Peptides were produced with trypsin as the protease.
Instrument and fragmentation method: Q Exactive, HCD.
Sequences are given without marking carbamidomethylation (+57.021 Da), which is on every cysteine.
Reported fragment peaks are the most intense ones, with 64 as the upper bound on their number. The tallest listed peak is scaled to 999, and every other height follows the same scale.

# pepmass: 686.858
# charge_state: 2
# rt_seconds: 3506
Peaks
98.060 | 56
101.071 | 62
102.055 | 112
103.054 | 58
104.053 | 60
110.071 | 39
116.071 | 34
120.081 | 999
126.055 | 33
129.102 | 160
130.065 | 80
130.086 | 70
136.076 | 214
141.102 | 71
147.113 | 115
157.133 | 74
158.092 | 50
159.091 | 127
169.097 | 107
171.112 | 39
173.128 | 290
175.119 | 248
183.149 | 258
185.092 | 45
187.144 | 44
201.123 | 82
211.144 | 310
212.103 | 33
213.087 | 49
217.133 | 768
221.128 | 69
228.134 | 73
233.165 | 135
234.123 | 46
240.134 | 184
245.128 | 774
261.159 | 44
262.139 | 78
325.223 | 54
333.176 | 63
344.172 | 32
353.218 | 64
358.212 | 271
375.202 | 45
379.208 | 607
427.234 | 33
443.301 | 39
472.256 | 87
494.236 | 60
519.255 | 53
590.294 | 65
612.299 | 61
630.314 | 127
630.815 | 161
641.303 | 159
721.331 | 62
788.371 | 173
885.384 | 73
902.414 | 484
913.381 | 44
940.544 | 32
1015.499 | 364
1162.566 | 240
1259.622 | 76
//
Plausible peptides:
1) IPFINFFDGFR (70%)
2) LPFINFFDGFR (30%)
These differ only by I and L, which have the same mass.
Neutral mass: 1371.701 Da
Fragment matches under the best match: 120.081 immonium F; 158.092 y1-NH3+; 175.119 y1+; 183.149 a2+; 211.144 b2+; 217.133 int(PF-CO); 228.134 int(IN); 233.165 int(FI-CO); 245.128 int(PF); 261.159 int(FI); 358.212 b3+; 375.202 int(FIN); 379.208 y3+; 472.256 int(PFIN); 494.236 y4+; 630.314 y10++; 630.815 y10++ isotope; 641.303 y5+; 788.371 y6+; 885.384 y7-NH3+; 902.414 y7+; 1015.499 y8+; 1162.566 y9+; 1259.622 y10+